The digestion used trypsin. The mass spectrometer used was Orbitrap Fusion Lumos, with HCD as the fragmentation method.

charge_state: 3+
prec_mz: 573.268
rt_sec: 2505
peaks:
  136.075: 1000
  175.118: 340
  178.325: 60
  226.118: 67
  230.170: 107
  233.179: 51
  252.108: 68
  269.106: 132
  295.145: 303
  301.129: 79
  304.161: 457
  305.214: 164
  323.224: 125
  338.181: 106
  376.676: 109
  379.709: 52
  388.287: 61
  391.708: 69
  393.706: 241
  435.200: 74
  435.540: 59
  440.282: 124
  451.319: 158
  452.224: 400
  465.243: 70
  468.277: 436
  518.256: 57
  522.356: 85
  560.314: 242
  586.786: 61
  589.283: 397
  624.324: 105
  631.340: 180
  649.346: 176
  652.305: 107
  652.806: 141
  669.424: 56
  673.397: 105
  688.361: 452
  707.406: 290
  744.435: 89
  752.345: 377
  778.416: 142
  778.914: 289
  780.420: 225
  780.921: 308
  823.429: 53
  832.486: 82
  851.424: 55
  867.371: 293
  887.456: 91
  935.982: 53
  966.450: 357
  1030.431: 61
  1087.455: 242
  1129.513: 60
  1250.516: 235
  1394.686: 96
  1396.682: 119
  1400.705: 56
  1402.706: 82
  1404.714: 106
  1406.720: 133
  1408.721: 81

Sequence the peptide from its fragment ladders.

The precursor at m/z 573.268, charge 3+, has a neutral mass of 1716.782 Da.

In the y series, reading runs from the C-terminus and begins at water plus a proton (19.018):
y1 175.118: +156.100 = R
y2 338.181: +163.063 = Y
y3 452.224: +114.043 = N
y4 589.283: +137.059 = H
y5 752.345: +163.062 = Y
y6 867.371: +115.026 = D
y7 1030.431: +163.060 = Y
y8 1087.455: +57.024 = G
y9 1250.516: +163.061 = Y
From the final y ion to the full peptide (MH+): 467.27 = Y with the terminal +304.21

Starting from a proton (1.007), the b series reads from the N-terminus:
b1 468.277: +467.270 = Y with the terminal +304.21
b2 631.340: +163.063 = Y
b3 688.361: +57.021 = G
b4 851.424: +163.063 = Y
b5 966.450: +115.026 = D
b6 1129.513: +163.063 = Y

We match the spectrum to [+304.2071]-YYGYDYHNYR, calculated mass 1716.786 Da.

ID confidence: 99%
Identified fragments:
175.118	y1
338.181	y2
452.224	y3
589.283	y4
295.145	y4(2+)
752.345	y5
376.676	y5(2+)
867.371	y6
1030.431	y7
1087.455	y8
1250.516	y9
468.277	b1
631.340	b2
688.361	b3
851.424	b4
966.450	b5
1129.513	b6
435.200	y3-NH3
440.282	a1
823.429	a4
252.108	int. HN
301.129	int. YH
136.075	immonium Y
305.214	intact tag